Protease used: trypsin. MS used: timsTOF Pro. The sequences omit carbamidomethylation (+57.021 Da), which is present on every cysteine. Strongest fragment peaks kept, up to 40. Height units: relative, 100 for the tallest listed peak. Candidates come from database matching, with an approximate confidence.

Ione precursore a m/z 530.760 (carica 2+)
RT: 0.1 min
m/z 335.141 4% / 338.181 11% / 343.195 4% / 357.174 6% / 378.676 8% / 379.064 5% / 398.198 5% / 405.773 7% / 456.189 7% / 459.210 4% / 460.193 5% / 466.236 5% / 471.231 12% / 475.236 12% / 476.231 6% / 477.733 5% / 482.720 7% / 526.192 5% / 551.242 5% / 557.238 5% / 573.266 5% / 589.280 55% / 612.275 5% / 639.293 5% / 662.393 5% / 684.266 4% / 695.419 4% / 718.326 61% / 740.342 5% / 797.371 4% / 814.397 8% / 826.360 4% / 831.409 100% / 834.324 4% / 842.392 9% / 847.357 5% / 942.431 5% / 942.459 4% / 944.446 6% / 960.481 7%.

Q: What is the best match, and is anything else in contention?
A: TQLENHYR (near certain)

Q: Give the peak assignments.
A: 338.181 y2, 343.195 b3, 357.174 internal LEN, 471.231 y7-H2O++, 475.236 y3, 589.280 y4, 718.326 y5, 831.409 y6, 942.431 y7-NH3

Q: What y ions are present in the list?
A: y2, y3, y4, y5 and y6.